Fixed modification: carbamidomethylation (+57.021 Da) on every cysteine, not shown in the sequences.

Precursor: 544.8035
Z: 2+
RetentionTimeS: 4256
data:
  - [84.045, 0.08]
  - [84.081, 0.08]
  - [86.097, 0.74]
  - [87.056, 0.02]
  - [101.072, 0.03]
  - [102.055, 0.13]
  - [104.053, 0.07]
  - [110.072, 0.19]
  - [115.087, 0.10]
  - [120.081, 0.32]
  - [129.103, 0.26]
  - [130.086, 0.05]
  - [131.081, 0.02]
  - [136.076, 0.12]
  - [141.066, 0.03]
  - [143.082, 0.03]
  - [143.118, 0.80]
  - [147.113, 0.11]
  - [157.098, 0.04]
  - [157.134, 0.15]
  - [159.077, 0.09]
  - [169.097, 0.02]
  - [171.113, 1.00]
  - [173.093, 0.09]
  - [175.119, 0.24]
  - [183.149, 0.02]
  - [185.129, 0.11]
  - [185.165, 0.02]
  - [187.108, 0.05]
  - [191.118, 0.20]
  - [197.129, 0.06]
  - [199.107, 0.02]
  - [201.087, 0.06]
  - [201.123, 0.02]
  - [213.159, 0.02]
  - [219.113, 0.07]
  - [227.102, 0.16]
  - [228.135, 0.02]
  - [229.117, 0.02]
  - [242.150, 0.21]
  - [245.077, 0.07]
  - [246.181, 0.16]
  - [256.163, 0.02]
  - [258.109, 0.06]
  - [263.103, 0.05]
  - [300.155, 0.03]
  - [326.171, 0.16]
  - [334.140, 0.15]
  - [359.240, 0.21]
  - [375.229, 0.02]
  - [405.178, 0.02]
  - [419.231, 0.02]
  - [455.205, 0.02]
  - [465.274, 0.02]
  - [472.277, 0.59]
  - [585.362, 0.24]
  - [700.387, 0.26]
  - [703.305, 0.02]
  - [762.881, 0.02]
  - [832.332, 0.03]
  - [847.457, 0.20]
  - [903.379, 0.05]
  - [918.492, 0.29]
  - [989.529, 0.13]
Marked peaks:
m/z 147.113: y1
m/z 246.181: y2
m/z 375.229: y3
m/z 472.277: y4
m/z 585.362: y5
m/z 700.387: y6
m/z 847.457: y7
m/z 918.492: y8
m/z 989.529: y9
m/z 171.113: b2
m/z 242.150: b3
m/z 129.103: y1-H2O
m/z 130.086: y1-NH3
m/z 143.118: a2
m/z 115.087: int AA-CO
m/z 143.082: int AA
m/z 191.118: int AF-CO
m/z 199.107: int PE-CO
m/z 201.123: int DL-CO
m/z 219.113: int AF
m/z 227.102: int PE
m/z 229.117: int DL
m/z 263.103: int FD
m/z 326.171: int DLP
m/z 334.140: int AFD
m/z 405.178: int AAFD
m/z 84.045: Imm-E-H2O
m/z 84.081: Imm-K-NH3
m/z 86.097: Imm-L/I
m/z 102.055: Imm-E
m/z 120.081: Imm-F
Possible peptides:
  VAAFDLPEVK - confident
Backbone bonds with an ion: 9 of 9 | Source protein: Transcriptional regulator, GntR family (Pden_2922, A1B662) | Location: 71-80 | Measured neutral mass: 1087.592 Da | Residues the ladder does not order: none

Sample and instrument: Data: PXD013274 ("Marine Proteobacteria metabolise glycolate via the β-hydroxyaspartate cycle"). This one is from Paracoccus denitrificans PD1222. Sample details: strain: PD1222; material: cells; time: mid-exponential phase; extract: SDS lysate, tryptic peptides (SP3). The peptides result from digestion with trypsin. The experiment used Q Exactive as its mass spectrometer.